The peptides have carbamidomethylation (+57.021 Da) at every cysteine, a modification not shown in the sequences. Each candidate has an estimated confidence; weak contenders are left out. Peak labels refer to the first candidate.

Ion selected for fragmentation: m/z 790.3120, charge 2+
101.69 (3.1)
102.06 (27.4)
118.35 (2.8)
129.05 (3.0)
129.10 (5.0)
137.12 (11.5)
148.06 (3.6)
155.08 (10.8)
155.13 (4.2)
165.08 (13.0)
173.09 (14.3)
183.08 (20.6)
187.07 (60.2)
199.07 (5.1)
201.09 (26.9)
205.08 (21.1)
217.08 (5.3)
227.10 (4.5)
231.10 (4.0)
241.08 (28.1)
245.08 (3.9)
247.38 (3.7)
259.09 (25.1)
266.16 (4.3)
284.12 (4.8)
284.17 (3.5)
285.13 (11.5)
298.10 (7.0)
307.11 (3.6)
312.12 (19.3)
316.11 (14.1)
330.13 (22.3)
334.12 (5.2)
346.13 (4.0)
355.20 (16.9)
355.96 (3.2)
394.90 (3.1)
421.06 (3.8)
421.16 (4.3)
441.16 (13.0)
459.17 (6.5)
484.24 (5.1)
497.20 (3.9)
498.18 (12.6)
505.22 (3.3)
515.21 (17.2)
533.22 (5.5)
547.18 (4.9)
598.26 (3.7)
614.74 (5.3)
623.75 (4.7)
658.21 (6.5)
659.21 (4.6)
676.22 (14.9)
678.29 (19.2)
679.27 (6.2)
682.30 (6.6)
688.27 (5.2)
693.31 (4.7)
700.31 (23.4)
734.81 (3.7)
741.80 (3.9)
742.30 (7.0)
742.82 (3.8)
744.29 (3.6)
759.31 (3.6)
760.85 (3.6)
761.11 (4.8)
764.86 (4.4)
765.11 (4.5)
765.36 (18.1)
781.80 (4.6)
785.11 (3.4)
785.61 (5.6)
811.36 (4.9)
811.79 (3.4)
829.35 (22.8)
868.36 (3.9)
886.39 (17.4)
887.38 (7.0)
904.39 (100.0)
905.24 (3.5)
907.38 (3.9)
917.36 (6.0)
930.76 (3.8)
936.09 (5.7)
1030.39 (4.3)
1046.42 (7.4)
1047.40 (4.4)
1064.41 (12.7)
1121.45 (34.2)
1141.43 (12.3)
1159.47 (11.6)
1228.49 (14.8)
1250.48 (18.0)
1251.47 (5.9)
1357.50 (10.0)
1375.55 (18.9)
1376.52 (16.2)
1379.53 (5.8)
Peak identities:
102.06: a1
173.09: a2
183.08: b2-H2O
187.07: y2-H2O
199.07: ES-H2O internal
201.09: b2
205.08: y2
217.08: ES internal
227.10: PE internal
231.10: EE-CO internal
241.08: EE-H2O internal
259.09: EE internal
312.12: b3-H2O
316.11: y3-H2O
330.13: b3
334.12: y3
346.13: ESE internal
355.20: PEK internal
421.16: y4
441.16: b4-H2O
459.17: b4
484.24: PEKE internal
498.18: b5-H2O
614.74: b11-H2O^2
623.75: b11^2
658.21: b6-H2O
676.22: b6
678.29: y6
679.27: b12-H2O^2
688.27: b12^2
700.31: PEKESE internal
781.80: precursor-NH3^2
886.39: y8-H2O
904.39: y8
1046.42: y9-H2O
1047.40: y9-NH3
1064.41: y9
1121.45: y10
1141.43: b10-H2O
1159.47: b10
1228.49: b11-H2O
1250.48: y11
1357.50: b12-H2O
1375.55: b12
1379.53: y12
Candidate sequences: {"EAEEGCPEKESEEG": 0.99}
Mods: only the fixed ones
Mass error: +6.5 ppm
Share of listed intensity explained: 69%
Bonds covered: 9 of 13

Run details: The sample material stems from Homo sapiens. MS/MS fragmentation: HCD.